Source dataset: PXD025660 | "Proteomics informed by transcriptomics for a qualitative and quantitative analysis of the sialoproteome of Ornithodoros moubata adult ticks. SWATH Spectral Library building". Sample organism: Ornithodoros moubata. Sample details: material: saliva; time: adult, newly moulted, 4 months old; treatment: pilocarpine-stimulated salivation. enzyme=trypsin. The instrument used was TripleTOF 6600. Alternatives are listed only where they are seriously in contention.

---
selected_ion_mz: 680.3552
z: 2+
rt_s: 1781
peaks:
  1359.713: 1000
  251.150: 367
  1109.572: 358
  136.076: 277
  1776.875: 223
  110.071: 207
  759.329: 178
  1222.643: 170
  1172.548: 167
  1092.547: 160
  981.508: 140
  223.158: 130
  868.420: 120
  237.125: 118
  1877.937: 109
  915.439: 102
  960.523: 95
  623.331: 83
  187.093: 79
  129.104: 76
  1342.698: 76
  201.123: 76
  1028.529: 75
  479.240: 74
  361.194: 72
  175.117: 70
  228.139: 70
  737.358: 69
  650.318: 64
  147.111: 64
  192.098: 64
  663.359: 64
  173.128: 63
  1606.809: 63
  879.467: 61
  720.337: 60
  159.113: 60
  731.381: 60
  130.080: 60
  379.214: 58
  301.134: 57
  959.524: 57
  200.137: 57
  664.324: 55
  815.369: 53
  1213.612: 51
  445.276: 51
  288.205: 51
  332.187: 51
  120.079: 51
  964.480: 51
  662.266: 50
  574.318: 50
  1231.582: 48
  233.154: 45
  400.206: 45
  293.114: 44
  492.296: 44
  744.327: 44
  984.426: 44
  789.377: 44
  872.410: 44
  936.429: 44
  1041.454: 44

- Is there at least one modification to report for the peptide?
  Nope.

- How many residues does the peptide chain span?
  A total of 11 residues.

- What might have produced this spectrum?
  HLQIMYEINAK - 99%

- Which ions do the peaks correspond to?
  110.07,H immonium
129.10,y(1)-H2O
136.08,Y immonium
147.11,y(1)
200.14,y(2)-H2O
201.12,y(2)-NH3
223.16,a(2)
228.14,IN internal
251.15,b(2)
293.11,YE internal
332.19,y(3)
361.19,b(3)-H2O
379.21,b(3)
445.28,y(4)
492.30,b(4)
574.32,y(5)
623.33,b(5)
720.34,y(6)-NH3
737.36,y(6)
868.42,y(7)
915.44,b(7)
964.48,y(8)-NH3
981.51,y(8)
1028.53,b(8)
1092.55,y(9)-NH3
1109.57,y(9)
1213.61,b(10)
1222.64,y(10)
1359.71,precursor